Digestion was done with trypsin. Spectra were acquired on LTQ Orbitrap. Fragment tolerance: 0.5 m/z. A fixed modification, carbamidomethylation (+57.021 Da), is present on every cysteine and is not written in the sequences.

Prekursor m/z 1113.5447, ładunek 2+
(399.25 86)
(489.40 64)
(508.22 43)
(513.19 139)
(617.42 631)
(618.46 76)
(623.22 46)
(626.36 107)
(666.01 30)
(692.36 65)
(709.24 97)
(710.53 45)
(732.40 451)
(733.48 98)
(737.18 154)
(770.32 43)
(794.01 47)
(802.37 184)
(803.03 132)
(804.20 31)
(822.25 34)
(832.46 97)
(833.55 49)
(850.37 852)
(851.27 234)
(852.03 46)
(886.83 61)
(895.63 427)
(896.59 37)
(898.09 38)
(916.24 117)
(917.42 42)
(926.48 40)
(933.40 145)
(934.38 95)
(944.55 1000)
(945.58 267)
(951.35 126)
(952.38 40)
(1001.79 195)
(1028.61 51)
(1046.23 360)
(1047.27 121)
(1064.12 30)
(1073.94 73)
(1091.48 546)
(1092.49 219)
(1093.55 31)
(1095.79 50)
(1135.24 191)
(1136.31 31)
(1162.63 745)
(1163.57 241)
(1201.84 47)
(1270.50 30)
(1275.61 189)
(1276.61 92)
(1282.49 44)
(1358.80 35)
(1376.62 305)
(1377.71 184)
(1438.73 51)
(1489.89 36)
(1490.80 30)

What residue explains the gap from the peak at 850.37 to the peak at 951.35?
The spacing of 100.98 matches threonine (T), whose residue mass is 101.05.

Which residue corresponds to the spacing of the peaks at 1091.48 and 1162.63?
Measured gap 71.15 versus residue mass 71.04: a match to alanine (A).

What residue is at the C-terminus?
Arginine, written R.

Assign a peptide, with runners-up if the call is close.
- [-17.0265]-QLPDADNITIAFPDDGAWKR | secure, 99%

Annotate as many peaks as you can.
944.55 -> y8; 850.37 -> b8; 1162.63 -> y10; 617.42 -> y5; 1091.48 -> y9; 732.40 -> y6; 895.63 -> y16^2+; 1376.62 -> y12; 945.58 -> y8 M+1; 1163.57 -> y10 M+1; 851.27 -> b8 M+1; 1092.49 -> y9 M+1; 1001.79 -> y18^2+; 1275.61 -> y11; 802.37 -> y14^2+; 1377.71 -> y12 M+1; 737.18 -> b7; 933.40 -> b9-H2O; 951.35 -> b9; 733.48 -> y6 M+1; 709.24 -> a7; 832.46 -> b8-H2O; 1276.61 -> y11 M+1; 618.46 -> y5 M+1; 489.40 -> y3; 833.55 -> b8-H2O M+1; 623.22 -> b6; 1282.49 -> b12; 508.22 -> b5; 926.48 -> y8-H2O; 952.38 -> b9 M+1; 1489.89 -> y13; 1358.80 -> y12-H2O; 822.25 -> a8; 1490.80 -> y13 M+1

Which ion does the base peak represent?
m/z: 944.55 | Ion: y8 | Description: the last 8 residues (PDDGAWKR), charge 1+

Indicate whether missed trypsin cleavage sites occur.
No cut occurred after K19, so the count is 1.

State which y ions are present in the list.
y3, y5, y6, y8, y9, y10, y11, y12, y13, y14, y16 and y18.

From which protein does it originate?
Ribose-phosphate pyrophosphokinase 4 (Os02g0714600, Q6ZFT5), residues 176 to 195.